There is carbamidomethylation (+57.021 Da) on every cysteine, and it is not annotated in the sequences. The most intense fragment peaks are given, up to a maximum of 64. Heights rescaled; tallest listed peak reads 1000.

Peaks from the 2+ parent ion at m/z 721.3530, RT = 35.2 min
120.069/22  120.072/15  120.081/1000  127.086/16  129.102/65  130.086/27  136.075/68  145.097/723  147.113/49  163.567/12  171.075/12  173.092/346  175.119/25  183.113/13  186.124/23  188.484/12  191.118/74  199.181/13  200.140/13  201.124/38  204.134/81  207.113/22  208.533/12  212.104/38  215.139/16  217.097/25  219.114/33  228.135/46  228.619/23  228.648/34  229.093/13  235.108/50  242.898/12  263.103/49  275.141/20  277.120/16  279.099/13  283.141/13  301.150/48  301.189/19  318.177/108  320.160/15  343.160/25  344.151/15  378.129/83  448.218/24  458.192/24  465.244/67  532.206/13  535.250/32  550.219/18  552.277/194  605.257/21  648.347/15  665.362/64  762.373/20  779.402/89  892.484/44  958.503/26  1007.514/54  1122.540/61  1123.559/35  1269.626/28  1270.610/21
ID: TAFDDLNISFNGK, 0.99
Formula: C64H96N16O22
Explained intensity: 86%
Peaks accounted for: immonium F 120.081 | y1-H2O 129.102 | y1-NH3 130.086 | a2 145.097 | y1 147.113 | b2 173.092 | internal IS-H2O 183.113 | y2-H2O 186.124 | internal AF-CO 191.118 | internal LN-CO 200.140 | internal IS 201.124 | y2 204.134 | internal SF-CO 207.113 | internal SF-H2O 217.097 | internal AF 219.114 | internal LN 228.135 | internal SF 235.108 | internal FD 263.103 | y3-NH3 301.150 | y3 318.177 | b3 320.160 | internal DLN 343.160 | internal FDD 378.129 | y4-NH3 448.218 | y4 465.244 | b5-H2O 532.206 | y5-NH3 535.250 | b5 550.219 | y5 552.277 | y6 665.362 | y7-NH3 762.373 | y7 779.402 | y8 892.484 | y9 1007.514 | y10 1122.540

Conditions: The proteins were cleaved with trypsin. Tandem mass spectra were obtained on Q Exactive HF by means of HCD fragmentation.